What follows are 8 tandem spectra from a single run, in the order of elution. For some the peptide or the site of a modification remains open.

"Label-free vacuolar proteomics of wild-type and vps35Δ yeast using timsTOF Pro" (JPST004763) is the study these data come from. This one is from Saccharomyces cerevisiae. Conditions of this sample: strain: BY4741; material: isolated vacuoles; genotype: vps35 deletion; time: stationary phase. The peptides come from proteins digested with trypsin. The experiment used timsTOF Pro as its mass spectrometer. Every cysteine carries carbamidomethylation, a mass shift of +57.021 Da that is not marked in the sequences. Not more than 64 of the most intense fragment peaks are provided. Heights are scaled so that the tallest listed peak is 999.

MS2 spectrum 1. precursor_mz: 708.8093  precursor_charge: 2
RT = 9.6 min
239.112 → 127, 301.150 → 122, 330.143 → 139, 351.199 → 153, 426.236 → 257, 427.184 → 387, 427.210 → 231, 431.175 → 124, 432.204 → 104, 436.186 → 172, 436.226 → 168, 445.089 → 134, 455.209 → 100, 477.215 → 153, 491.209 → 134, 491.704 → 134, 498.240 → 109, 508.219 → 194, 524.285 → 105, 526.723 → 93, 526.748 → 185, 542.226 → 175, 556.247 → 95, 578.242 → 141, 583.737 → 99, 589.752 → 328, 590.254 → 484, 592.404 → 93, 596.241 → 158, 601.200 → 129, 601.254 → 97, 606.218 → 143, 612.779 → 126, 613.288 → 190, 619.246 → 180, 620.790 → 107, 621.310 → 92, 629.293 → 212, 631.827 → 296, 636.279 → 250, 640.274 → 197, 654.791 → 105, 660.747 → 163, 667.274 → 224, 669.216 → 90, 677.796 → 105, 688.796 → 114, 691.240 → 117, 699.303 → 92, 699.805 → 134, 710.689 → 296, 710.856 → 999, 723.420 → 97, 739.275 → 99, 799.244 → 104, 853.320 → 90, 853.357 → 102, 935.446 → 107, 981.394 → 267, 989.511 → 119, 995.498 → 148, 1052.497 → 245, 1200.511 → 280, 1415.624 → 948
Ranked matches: no peptide assigned

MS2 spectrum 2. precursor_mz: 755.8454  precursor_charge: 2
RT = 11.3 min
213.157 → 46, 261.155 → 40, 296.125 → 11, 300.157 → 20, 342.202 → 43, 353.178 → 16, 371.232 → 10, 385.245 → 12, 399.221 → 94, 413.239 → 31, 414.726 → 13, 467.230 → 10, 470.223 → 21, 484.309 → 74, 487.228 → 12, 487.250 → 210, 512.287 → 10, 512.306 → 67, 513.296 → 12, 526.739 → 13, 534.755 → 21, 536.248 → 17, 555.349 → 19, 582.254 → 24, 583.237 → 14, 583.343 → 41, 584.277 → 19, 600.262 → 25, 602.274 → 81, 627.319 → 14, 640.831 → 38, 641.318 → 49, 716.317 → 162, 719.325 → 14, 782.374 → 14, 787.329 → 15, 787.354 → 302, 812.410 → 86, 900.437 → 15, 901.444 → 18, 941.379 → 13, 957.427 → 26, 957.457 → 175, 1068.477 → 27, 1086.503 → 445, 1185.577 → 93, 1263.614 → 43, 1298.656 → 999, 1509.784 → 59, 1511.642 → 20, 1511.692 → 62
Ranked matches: unknown

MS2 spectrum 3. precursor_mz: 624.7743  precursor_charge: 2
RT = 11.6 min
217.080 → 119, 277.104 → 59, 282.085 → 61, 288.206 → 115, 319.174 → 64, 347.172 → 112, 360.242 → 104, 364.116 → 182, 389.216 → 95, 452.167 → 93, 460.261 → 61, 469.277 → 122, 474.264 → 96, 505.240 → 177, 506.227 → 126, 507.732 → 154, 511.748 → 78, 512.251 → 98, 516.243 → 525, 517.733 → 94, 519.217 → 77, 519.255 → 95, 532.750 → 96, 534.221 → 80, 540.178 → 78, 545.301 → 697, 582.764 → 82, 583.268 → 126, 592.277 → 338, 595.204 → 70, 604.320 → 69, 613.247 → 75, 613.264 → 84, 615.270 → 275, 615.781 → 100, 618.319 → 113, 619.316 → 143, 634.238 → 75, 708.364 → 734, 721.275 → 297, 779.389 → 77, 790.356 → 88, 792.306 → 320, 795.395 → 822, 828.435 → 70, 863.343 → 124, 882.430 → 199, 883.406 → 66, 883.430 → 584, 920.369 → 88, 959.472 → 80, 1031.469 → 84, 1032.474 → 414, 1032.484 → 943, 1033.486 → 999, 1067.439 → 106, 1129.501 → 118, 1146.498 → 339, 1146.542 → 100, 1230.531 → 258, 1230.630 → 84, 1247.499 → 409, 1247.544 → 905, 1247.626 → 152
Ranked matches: no confident match

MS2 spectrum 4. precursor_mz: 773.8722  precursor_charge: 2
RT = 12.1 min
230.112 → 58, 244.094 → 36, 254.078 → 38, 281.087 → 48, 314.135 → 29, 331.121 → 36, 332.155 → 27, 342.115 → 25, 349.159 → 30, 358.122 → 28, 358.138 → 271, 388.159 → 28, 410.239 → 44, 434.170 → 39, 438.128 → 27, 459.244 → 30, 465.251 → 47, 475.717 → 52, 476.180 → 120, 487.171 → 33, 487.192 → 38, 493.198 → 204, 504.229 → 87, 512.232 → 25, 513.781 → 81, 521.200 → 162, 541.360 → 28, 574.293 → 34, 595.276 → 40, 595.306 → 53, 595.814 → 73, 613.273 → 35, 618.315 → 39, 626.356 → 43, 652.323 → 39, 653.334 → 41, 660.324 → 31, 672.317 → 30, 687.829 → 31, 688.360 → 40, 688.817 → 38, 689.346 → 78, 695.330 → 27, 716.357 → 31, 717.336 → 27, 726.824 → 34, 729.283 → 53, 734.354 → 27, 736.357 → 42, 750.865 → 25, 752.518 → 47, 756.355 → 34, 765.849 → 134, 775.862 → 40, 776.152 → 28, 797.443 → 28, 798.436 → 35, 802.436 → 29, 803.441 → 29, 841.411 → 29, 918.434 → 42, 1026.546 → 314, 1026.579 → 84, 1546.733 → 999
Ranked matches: unassigned

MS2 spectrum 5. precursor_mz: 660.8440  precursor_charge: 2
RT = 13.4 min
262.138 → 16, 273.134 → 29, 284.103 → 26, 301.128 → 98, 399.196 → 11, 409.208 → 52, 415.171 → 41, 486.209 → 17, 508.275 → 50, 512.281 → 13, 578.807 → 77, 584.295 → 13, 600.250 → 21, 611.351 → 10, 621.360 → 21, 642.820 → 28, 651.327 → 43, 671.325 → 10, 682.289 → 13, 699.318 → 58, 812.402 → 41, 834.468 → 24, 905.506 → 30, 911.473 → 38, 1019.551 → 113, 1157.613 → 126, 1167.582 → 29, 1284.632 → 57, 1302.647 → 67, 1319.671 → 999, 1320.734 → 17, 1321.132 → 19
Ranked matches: unassigned

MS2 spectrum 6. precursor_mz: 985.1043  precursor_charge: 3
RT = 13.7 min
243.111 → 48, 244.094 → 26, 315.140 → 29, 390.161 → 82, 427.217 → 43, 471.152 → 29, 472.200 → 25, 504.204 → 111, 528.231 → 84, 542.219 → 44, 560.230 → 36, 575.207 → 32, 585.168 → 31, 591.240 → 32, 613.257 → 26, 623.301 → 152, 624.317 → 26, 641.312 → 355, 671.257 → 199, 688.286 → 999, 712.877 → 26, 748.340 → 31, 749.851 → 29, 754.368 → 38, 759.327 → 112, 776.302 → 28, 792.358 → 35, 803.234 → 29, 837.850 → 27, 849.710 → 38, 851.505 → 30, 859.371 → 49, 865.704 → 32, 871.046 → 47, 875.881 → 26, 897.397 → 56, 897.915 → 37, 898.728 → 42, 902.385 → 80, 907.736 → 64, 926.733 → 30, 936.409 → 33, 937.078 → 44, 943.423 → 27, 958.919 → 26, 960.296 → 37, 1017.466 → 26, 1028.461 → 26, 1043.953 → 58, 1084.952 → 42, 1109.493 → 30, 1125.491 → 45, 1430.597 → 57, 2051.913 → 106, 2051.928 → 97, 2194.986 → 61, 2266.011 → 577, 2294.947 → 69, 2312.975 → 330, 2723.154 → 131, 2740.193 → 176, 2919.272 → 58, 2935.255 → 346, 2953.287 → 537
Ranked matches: no reliable match

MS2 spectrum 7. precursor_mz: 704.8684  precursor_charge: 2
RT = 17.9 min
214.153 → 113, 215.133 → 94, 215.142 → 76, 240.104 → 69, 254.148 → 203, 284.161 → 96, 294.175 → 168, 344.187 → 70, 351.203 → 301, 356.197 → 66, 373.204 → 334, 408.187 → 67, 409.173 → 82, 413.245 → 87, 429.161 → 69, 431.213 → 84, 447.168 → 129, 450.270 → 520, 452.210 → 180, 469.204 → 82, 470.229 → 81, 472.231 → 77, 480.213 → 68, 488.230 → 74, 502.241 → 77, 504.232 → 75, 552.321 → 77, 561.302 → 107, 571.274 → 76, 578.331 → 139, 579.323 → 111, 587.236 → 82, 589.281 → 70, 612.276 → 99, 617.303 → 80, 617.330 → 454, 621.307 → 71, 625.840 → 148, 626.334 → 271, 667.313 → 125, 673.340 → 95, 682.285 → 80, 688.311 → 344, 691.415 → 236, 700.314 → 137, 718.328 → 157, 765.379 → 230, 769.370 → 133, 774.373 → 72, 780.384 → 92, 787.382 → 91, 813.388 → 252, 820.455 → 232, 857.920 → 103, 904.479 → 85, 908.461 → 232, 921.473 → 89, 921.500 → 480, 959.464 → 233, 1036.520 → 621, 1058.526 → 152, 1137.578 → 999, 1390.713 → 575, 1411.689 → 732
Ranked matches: unassigned

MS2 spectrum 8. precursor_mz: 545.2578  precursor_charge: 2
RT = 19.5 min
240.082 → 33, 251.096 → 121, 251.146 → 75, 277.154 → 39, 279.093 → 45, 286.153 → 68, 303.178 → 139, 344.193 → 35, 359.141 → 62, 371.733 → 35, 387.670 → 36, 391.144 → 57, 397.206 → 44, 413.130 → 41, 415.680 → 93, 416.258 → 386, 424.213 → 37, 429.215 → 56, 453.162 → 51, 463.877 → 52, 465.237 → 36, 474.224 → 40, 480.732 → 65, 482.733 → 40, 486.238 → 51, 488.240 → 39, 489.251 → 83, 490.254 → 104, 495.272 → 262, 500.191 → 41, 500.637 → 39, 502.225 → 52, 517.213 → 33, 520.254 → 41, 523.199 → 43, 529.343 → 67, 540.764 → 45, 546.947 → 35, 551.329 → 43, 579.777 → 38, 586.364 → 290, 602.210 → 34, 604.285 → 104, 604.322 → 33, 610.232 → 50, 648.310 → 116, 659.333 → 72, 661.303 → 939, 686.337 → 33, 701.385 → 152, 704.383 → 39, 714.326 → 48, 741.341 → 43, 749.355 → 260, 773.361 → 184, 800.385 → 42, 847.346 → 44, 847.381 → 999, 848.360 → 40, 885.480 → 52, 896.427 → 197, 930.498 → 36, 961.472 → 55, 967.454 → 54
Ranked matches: unidentified